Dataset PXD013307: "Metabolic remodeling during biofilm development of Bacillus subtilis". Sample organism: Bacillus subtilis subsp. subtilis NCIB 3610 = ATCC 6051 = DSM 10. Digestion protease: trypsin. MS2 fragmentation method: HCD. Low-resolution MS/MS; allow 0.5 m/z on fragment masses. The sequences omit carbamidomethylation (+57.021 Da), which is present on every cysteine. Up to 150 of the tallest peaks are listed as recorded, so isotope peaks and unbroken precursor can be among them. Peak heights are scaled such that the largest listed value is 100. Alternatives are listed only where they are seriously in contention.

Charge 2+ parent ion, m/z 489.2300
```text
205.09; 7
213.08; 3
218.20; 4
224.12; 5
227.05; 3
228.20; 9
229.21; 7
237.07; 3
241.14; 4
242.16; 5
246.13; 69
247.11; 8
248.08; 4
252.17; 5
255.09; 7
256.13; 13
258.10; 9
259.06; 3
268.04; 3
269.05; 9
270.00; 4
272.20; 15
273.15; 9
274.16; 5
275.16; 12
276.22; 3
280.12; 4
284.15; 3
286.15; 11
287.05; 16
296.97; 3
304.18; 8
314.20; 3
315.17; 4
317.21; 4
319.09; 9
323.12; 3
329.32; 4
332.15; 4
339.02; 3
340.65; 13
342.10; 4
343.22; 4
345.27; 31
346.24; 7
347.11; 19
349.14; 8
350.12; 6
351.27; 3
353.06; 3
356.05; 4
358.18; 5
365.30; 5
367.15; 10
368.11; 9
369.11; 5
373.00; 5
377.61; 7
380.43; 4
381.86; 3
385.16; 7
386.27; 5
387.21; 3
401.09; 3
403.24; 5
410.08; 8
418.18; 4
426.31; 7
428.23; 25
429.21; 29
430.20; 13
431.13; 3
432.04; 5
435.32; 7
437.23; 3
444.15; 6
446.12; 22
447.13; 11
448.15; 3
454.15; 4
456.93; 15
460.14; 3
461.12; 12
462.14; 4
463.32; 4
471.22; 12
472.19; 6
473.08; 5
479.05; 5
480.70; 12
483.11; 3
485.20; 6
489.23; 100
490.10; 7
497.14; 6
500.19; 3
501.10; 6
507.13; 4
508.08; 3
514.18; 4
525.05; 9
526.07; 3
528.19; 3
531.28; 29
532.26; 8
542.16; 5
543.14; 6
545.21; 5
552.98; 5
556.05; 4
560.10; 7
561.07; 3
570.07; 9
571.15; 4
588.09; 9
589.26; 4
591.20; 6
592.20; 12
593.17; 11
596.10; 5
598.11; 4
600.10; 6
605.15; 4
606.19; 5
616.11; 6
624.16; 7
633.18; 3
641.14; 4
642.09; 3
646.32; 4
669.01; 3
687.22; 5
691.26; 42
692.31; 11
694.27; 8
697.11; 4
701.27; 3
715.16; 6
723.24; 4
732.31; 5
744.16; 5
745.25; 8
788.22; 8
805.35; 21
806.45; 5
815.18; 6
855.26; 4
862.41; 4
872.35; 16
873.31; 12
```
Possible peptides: {"DGNCWVVK": "99%"}
PTMs: only the fixed ones | Molecular formula: C42H64N12O13S | Monoisotopic mass: 976.4437 Da | Precursor mass error: +1.8 ppm | Explained intensity: 22% | Bonds covered: 6 of 7 | Species: Bacillus subtilis | Precursor neutral mass: 976.445 Da
Annotation: y2 246.13 | b3-H2O 269.05 | b3 287.05 | y3 345.27 | y4 531.28 | y4 M+1 532.26 | b5-NH3 616.11 | b5 633.18 | y5 691.26 | y5 M+1 692.31 | b6-NH3 715.16 | b6 732.31 | y6 805.35 | y6 M+1 806.45 | y7 862.41